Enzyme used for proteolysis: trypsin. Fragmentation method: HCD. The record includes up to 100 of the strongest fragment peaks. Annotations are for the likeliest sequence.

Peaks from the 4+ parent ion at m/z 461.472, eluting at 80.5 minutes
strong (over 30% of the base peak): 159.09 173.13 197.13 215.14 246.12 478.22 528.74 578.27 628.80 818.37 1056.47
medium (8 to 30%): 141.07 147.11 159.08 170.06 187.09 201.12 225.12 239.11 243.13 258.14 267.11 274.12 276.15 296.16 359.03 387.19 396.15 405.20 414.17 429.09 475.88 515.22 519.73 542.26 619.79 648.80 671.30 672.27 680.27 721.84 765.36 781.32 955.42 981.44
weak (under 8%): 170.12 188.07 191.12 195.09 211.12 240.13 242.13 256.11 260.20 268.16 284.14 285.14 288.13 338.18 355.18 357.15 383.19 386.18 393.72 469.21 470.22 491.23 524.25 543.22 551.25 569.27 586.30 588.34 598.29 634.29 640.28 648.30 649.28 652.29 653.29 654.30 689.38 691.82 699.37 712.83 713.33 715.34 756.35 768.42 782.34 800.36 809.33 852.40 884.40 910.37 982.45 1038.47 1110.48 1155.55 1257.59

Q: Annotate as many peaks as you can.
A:
ion	m/z
y1 +K	147.11
y2 +E	276.15
y4 +HE	542.26
y5 +E	671.30
y6 +F	818.37
y7 +H	955.42
y7++	478.22
y8 +T	1056.47
y8++	528.74
y9 +V	1155.55
y9++	578.27
y10++ +T	628.80
y11++ +W	721.84
y12++ +S	765.36
b2 +EL	243.13
y2-H2O	258.14
y3-H2O	387.19
y4-H2O	524.25
y5-H2O	653.29
y6-H2O	800.36
y7-H2O++	469.21
y8-H2O++	519.73
y10-H2O++	619.79
y11-H2O++	712.83
y11-NH3++	713.33
y12-H2O++	756.35
b2-H2O	225.12
b3-H2O	296.16
b4-H2O	383.19
b5-H2O	569.27
a2	215.14
internal AS-H2O	141.07
internal AS	159.08
internal TV-CO	173.13
internal TV	201.12
internal TH-CO	211.12
internal TH	239.11
internal SW-CO	246.12
internal SW-H2O	256.11
internal EH	267.11
internal SW	274.12
internal HF	285.14
internal WT	288.13
internal VTH	338.18
internal THF	386.18
internal EHE	396.15
internal FEHE	543.22
immonium W	159.09

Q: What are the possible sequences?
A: {"ELASWTVTHFEHEEK": "confident, 99%"}

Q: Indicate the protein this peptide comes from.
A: Hemerythrin-like domain-containing protein (AZI85_06850, A0A150WG58, Bdellovibrio bacteriovorus), residues 53 to 67.

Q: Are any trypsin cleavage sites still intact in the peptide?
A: There are none.